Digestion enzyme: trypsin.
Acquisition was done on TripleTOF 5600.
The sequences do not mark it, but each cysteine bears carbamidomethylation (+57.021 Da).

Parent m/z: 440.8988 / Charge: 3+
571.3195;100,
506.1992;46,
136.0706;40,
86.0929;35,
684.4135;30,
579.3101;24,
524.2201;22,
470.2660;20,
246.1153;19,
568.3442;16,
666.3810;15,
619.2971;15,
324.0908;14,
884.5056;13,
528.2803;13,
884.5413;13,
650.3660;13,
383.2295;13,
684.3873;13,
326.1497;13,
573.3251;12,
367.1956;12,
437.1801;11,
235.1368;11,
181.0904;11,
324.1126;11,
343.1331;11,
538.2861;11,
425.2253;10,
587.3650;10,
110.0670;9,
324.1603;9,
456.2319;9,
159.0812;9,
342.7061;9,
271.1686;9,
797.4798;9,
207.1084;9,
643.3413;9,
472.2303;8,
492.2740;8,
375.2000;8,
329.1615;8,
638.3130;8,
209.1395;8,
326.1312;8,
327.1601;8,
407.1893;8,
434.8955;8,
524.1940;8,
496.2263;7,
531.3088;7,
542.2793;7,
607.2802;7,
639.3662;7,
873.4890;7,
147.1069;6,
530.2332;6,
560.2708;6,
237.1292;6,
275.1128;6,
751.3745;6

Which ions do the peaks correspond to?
[(383.2295, "y3+ +HVK"), (470.2660, "y4+ +S"), (571.3195, "y5+ +T"), (684.4135, "y6+ +L"), (342.7061, "y6++"), (797.4798, "y7+ +I"), (884.5056, "y8+ +S"), (579.3101, "y10++ +CL"), (437.1801, "b3+ +YCL"), (524.2201, "b4+ +S"), (666.3810, "y6-H2O+"), (506.1992, "b4-H2O+"), (619.2971, "b5-H2O+"), (434.8955, "p-H2O+++"), (86.0929, "L/I immonium")]

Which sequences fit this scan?
YCLSILTSHVK
Match confidence: 99%

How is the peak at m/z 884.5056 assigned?
The peak at m/z 884.5056 is y8+: the last 8 residues (SILTSHVK), charge 1+.

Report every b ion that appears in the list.
b3 and b4.

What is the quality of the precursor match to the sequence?
Calc. m/z 440.9042, error -12.2 ppm.

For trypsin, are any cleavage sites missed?
Zero.